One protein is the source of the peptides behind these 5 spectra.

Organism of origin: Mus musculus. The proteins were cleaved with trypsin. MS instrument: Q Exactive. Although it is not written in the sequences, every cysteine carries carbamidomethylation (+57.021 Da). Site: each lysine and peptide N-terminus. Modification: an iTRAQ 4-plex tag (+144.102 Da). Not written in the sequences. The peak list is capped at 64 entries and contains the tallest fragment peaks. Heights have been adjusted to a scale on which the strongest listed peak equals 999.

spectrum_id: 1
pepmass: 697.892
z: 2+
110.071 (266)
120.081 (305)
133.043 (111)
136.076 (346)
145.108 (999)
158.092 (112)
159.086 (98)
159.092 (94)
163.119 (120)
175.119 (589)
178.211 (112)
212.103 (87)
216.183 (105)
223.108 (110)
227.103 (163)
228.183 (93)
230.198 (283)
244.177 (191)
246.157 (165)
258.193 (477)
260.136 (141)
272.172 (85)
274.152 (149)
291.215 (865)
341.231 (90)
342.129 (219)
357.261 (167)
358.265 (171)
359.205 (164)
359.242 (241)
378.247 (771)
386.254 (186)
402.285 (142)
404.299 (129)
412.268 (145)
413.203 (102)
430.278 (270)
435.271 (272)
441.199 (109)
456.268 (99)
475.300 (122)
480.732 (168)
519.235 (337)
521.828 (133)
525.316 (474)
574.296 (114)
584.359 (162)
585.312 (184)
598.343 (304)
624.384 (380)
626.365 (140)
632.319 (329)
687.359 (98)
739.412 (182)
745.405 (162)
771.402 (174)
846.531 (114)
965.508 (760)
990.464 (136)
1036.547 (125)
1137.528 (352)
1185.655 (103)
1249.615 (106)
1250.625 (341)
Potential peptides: {"LTAPEDVFSK": 0.99}
Assigned peaks: F immonium 120.081, cleaved tag 145.108, a1 230.198, b1 258.193, y1 291.215, b2-18 341.231, int. PED 342.129, b2 359.242, y2 378.247, a3 402.285, b3-18 412.268, b3 430.278, int. PEDV 441.199, y3 525.316, y4 624.384, y5 739.412, b6 771.402, y7 965.508, y8 1036.547

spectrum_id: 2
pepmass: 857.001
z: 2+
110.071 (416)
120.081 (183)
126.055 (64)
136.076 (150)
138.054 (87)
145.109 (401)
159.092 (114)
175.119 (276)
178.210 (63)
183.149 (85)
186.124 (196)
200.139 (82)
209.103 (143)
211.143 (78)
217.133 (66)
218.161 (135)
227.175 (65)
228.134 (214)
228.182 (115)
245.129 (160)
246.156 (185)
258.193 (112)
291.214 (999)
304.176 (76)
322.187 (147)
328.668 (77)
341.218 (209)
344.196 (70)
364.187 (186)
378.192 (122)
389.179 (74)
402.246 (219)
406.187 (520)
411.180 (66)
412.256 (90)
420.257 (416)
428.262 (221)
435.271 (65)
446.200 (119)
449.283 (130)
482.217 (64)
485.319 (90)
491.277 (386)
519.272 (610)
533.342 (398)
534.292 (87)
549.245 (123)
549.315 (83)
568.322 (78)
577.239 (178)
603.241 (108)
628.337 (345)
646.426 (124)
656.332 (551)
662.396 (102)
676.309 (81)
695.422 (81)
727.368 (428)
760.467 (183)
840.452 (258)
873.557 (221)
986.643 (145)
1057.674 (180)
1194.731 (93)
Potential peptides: {"TCLHAILNILEK": 0.99}
Assigned peaks: H immonium 110.071, cleaved tag 145.109, int. LN-28 200.139, int. HA 209.103, a1 218.161, int. IL 227.175, int. LN 228.134, b1 246.156, y1 291.214, int. LHA 322.187, int. ILN 341.218, a2 378.192, y2-18 402.246, b2 406.187, int. CLH 411.180, int. AILN 412.256, y2 420.257, int. LHAI 435.271, int. CLHA 482.217, a3 491.277, b3 519.272, y3 533.342, b8^2+ 534.292, a4 628.337, y4 646.426, b4 656.332, b5 727.368, y5 760.467, b6 840.452, y6 873.557, y7 986.643, y8 1057.674, y9 1194.731

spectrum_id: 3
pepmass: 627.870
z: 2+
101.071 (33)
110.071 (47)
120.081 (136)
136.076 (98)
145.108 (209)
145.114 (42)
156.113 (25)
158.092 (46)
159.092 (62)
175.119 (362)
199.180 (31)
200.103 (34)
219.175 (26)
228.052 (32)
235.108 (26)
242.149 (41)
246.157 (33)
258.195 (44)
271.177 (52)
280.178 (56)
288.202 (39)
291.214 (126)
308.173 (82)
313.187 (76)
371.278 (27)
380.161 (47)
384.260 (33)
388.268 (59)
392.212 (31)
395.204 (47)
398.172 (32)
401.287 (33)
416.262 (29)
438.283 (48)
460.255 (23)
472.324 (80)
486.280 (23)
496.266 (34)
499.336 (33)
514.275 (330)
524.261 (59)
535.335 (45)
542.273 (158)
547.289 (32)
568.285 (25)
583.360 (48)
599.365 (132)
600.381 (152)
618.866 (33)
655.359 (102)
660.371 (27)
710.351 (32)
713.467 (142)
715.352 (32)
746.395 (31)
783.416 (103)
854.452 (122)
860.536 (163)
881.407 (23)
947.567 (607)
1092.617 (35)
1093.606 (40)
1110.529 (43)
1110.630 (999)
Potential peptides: {"YSFIQALIR": 0.99}
Assigned peaks: Q immonium 101.071, F immonium 120.081, Y immonium 136.076, cleaved tag 145.108, y1-17 158.092, y1 175.119, int. QA 200.103, int. SF 235.108, int. IQ 242.149, y2-17 271.177, a1 280.178, y2 288.202, b1 308.173, int. IQA 313.187, y3-17 384.260, b2 395.204, y3 401.287, int. FIQA 460.255, y4 472.324, a3 514.275, b3-18 524.261, b3 542.273, y5-17 583.360, y5 600.381, parent-18^2+ 618.866, b4 655.359, y6 713.467, b5 783.416, b6 854.452, y7 860.536, y8 947.567

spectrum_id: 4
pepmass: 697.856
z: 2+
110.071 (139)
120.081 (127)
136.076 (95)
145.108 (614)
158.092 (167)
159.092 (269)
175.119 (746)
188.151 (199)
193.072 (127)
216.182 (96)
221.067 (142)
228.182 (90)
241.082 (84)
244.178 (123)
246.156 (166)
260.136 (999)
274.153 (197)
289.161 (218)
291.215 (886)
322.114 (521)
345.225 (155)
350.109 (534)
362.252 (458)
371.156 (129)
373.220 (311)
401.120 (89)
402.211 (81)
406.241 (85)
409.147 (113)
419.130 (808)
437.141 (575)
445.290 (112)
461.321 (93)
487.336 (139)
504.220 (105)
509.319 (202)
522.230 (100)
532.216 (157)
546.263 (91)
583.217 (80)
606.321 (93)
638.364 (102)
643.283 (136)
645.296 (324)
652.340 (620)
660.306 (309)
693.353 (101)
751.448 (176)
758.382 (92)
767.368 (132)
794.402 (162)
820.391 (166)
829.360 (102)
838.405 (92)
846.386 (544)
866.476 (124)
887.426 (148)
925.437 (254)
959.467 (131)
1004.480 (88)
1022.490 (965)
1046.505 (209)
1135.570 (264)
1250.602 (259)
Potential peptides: {"DLPSADSVQYR": 0.99}
Assigned peaks: Y immonium 136.076, cleaved tag 145.108, y1-17 158.092, y1 175.119, b1 260.136, a2 345.225, int. PSAD 371.156, b2 373.220, y5 652.340, y6 767.368, y7-18 820.391, y7 838.405, y8 925.437, y9-18 1004.480, y9 1022.490, y10 1135.570

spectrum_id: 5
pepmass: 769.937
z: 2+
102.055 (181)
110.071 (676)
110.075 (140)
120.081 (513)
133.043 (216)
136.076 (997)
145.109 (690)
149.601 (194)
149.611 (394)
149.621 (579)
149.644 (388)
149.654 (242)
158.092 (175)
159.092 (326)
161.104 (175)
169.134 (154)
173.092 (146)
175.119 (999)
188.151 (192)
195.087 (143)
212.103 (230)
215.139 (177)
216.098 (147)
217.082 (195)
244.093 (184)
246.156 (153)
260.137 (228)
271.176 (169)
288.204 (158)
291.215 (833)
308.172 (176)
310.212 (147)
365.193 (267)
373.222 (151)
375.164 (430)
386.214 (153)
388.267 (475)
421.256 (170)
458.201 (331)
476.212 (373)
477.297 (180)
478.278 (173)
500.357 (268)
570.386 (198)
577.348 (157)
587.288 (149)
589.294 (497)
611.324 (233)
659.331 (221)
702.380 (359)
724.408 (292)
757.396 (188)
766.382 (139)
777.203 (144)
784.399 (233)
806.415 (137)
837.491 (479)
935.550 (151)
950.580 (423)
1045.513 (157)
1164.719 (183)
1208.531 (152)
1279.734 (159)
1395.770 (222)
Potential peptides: {"DDTLLLIGHLER": 0.98}
Assigned peaks: E immonium 102.055, H immonium 110.071, cleaved tag 145.109, y1-17 158.092, y1 175.119, b1 260.137, int. IGH 308.172, b2 375.164, int. LIGH 421.256, b3-18 458.201, b3 476.212, b4 589.294, y5 611.324, b5 702.380, y6 724.408, y7 837.491, y8 950.580, y10 1164.719, y11 1279.734

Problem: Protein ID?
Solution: MKIAA0225 protein (Nup205, Q6ZQG1).